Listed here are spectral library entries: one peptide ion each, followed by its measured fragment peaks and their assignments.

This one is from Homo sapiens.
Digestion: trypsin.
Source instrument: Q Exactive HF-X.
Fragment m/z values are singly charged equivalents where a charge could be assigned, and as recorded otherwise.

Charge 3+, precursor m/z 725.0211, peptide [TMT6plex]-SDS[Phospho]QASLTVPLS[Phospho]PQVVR
136.076 : 16.5
155.118 : 3.2
167.082 : 5.2
173.129 : 17.5 int. SL-CO
175.119 : 16.6 y1
183.150 : 16.4 int. PL-CO
197.129 : 8.9 int. VP
199.108 : 3.6
201.124 : 3.4 int. SL
211.145 : 9.3 int. PL
215.140 : 4.3 int. LT
226.119 : 6.8 int. PQ
227.103 : 7.1
230.171 : 11.9 tag ion
272.172 : 16.4
274.188 : 6.7 y2
280.167 : 7.0
284.161 : 22.4 int. SLT-H2O
295.141 : 9.0
302.172 : 3.8 int. SLT
325.188 : 3.9 int. PQV
373.257 : 4.8 y3
378.143 : 4.9 int. PLS[Phospho]
390.167 : 3.9
432.230 : 15.5 b2
439.268 : 3.2 y8-H3PO4++
488.256 : 6.0 y8++
501.252 : 15.9 b3-H3PO4
518.279 : 10.2
598.369 : 52.0 y5
601.316 : 6.9
629.311 : 52.5 b4-H3PO4
650.363 : 3.6
667.390 : 26.3 y6-H3PO4
672.353 : 4.4
700.348 : 26.0 b5-H3PO4
727.288 : 5.2 b4
752.343 : 12.2
759.386 : 3.4
769.371 : 24.9
780.475 : 15.6 y7-H3PO4
787.380 : 21.9 b6-H3PO4
798.326 : 22.2 b5
808.470 : 8.4
847.519 : 6.5
854.459 : 4.3
860.504 : 4.6
867.348 : 34.3 b6-H2O
877.528 : 100.0 y8-H3PO4
885.357 : 3.9 b6
895.539 : 15.2
900.465 : 4.0 b7-H3PO4
904.428 : 5.9
965.492 : 3.7
975.505 : 9.5 y8
977.599 : 4.6
983.503 : 7.9
984.505 : 13.7
1001.513 : 5.0 b8-H3PO4
1015.582 : 12.5
1077.645 : 10.2 y10-H3PO4
1081.480 : 17.1 b8-H2O
1227.662 : 4.7
1469.765 : 3.3
P(correct): 0.98

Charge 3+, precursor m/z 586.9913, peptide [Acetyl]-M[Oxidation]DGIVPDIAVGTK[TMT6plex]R
143.118 : 3.8
148.043 : 3.4
162.058 : 7.8 a1
171.113 : 3.5
175.119 : 7.3 y1
185.092 : 3.1
187.144 : 10.2
190.053 : 64.9 b1
197.129 : 6.1
213.087 : 17.4
230.171 : 20.3 tag ion
240.135 : 3.2 int. VGT-H2O
241.082 : 3.2 b2-CH4SO
258.145 : 12.8 int. VGT
286.140 : 13.5 int. DGI
298.104 : 8.0 b3-CH4SO
298.177 : 5.4
305.081 : 16.9 b2
312.156 : 3.4 int. VPD
326.171 : 7.2 int. PDI
362.102 : 27.6 b3
383.194 : 3.2
397.208 : 5.7 int. PDIA
429.181 : 3.6
447.192 : 3.3
487.322 : 16.1 y7++
673.421 : 6.3 y4-NH3
690.447 : 7.7 y4
772.487 : 2.8 y5-NH3
789.515 : 5.9 y5
843.526 : 3.2 y6-NH3
860.553 : 10.2 y6
973.637 : 3.0 y7
974.639 : 29.9
1028.590 : 7.2
1031.600 : 4.8
1073.672 : 2.8
1077.681 : 6.1
1088.664 : 9.2 y8
1116.773 : 3.1
1130.673 : 2.9
1133.797 : 6.0
1159.815 : 3.2
1168.693 : 3.0 y9-NH3
1185.717 : 94.6 y9
1204.775 : 3.9
1231.800 : 100.0
1259.822 : 3.3
1285.788 : 30.5
1288.821 : 88.7
1312.798 : 3.7
1314.803 : 3.4
1333.816 : 3.1
1341.885 : 6.6
1359.895 : 96.1
1387.890 : 65.3
1442.929 : 3.1
1444.914 : 24.2
1455.896 : 3.0
1460.942 : 23.8
1470.927 : 63.3
1488.937 : 50.2
1556.015 : 3.1
1685.060 : 11.4
P(correct): 0.99